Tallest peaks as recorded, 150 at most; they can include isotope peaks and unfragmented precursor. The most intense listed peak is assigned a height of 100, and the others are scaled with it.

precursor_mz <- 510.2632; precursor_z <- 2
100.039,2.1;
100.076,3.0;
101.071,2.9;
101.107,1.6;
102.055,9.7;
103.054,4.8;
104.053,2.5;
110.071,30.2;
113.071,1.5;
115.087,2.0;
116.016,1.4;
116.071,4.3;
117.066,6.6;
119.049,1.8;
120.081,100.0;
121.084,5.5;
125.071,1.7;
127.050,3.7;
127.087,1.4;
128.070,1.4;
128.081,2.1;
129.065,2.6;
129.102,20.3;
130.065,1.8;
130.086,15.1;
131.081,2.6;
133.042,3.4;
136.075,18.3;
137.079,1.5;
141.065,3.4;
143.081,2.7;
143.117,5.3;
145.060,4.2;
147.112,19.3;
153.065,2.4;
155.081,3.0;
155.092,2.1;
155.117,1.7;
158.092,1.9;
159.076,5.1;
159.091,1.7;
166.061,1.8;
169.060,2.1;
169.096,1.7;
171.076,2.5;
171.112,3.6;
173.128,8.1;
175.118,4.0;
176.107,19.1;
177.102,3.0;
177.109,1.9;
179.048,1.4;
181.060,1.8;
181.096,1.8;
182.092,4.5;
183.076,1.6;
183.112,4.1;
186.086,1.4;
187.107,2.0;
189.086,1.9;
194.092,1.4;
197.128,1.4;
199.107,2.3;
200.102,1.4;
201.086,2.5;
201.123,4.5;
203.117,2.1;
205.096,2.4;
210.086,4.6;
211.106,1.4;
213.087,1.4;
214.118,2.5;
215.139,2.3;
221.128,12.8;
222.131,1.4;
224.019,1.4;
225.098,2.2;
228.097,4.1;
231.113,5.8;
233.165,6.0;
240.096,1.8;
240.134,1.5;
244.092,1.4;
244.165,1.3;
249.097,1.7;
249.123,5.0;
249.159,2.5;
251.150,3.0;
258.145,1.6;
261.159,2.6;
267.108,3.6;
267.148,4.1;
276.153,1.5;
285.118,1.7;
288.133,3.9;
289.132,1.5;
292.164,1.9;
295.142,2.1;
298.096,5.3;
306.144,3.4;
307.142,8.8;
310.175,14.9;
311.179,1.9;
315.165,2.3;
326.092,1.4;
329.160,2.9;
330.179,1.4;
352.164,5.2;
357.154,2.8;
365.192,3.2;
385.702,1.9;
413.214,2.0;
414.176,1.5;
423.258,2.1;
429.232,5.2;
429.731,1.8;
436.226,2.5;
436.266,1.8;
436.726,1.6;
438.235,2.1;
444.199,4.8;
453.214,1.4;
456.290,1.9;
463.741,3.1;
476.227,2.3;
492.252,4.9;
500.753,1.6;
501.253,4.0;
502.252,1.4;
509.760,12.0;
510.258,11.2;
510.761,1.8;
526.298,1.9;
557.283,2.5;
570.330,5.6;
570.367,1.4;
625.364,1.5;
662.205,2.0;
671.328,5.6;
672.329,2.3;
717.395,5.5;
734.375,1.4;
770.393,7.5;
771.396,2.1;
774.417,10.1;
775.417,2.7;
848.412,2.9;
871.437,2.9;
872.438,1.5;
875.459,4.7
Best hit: GSTGFFIYK [99%]
Mods: none; Measured neutral mass: 1018.512 Da; Residues whose order the peaks leave open: G1-S2
Fragment matches: 101.107 [imm. K]; 117.066 [a2]; 120.081 [imm. F]; 121.084 [imm. F isotope]; 127.050 [b2-H2O]; 129.102 [y1-H2O]; 130.086 [y1-NH3]; 136.075 [imm. Y]; 137.079 [imm. Y isotope]; 145.060 [b2]; 147.112 [y1]; 228.097 [b3-H2O]; 285.118 [b4-H2O]; 288.133 [internal TGF-H2O]; 292.164 [y2-H2O]; 306.144 [internal TGF]; 310.175 [y2]; 311.179 [y2 isotope]; 352.164 [internal GFF]; 423.258 [y3]; 429.232 [y7-H2O++]; 429.731 [y7-H2O++ isotope]; 438.235 [y7++]; 453.214 [internal TGFF]; 501.253 [parent-H2O++]; 510.258 [parent++]; 510.761 [parent++ isotope]; 570.330 [y4]; 717.395 [y5]; 774.417 [y6]; 775.417 [y6 isotope]; 875.459 [y7]
Likely interfering peptide: FTVNLHC[+57.0215]K, 2+, precursor 509.76. Ions: 249.123 [b2]; 307.142 [y2]; 444.199 [y3]; 557.283 [y4]; 671.328 [y5]; 770.393 [y6]; 871.437 [y7]

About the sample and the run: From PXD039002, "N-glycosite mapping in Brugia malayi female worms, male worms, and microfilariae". The sample is from Brugia malayi. Conditions of this sample: material: whole worms; time: adult male; treatment: PNGase F deglycosylation in 18O water; extract: total tryptic peptides (no enrichment). The protease used was trypsin. Data were collected on Q Exactive.